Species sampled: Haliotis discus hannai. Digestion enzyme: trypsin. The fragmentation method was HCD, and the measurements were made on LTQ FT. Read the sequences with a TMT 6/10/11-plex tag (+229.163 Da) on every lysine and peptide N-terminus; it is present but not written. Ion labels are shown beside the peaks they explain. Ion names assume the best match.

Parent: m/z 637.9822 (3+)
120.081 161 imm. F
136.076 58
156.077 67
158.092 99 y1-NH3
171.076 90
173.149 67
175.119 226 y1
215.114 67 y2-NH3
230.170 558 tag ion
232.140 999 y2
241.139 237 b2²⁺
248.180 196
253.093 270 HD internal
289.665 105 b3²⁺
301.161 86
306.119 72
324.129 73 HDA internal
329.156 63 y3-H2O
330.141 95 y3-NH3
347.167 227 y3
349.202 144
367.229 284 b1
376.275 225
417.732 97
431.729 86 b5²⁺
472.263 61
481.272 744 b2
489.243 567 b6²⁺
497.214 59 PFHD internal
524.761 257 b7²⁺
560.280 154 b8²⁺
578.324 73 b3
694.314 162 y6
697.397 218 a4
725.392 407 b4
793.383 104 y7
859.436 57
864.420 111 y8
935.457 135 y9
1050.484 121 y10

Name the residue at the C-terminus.
Arginine [R].

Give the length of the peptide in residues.
The peptide has 15 residues.

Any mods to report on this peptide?
Yes, this peptide carries deamidation on N13.

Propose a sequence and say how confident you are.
{"HNPFHDAAVAFEN[Deamidated]GR": "99%"}

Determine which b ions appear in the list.
b1, b2, b3, b4, b5, b6, b7 and b8.

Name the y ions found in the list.
y1, y2, y3, y6, y7, y8, y9 and y10.